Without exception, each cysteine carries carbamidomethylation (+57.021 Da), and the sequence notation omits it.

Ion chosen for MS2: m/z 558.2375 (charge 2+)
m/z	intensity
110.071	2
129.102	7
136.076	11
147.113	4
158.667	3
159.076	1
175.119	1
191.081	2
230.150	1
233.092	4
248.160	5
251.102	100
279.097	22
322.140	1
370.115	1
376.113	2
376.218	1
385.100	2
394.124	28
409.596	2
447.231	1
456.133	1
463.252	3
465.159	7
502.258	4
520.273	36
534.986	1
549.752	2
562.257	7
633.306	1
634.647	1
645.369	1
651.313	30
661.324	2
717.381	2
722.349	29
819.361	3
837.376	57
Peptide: DYDAMGSQTK
Chance of being right: 99%
PTMs: none | Molecular formula: C45H70N12O19S | Precursor error: +0.3 ppm | Matched intensity: 90% | Bond coverage: 8 of 9 | Organism: Homo sapiens | Observed mass: 1114.460 Da | Residues the ladder does not order: D1-Y2
Fragment matches: 129.102 -> y1-H2O; 136.076 -> imm Y; 147.113 -> y1; 230.150 -> y2-H2O; 248.160 -> y2; 251.102 -> a2; 279.097 -> b2; 376.113 -> b3-H2O; 376.218 -> y3; 394.124 -> b3; 463.252 -> y4; 465.159 -> b4; 502.258 -> y5-H2O; 520.273 -> y5; 633.306 -> y6-H2O; 651.313 -> y6; 722.349 -> y7; 819.361 -> y8-H2O; 837.376 -> y8

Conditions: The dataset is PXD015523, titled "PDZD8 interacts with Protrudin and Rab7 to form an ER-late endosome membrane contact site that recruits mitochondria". The sample analysed here came from Homo sapiens. DSP-crosslinked HCT116 lysates; antibody pull-down on protein G magnetic beads, on-column trypsin digestion, C18 StageTips; 50 cm PepMap column, 140 min gradient, Q Exactive Plus, data-dependent top-10 HCD; MaxQuant/Andromeda peak lists. Experimental condition: strain: HCT116; material: cells; treatment: DSP crosslinking; extract: immunoprecipitation, on-bead tryptic digest. Protein digestion was performed with trypsin. Analysis was carried out on Q Exactive Plus. These are deconvoluted peaks, so an ion of higher charge, the precursor included, can appear at its 1+ m/z.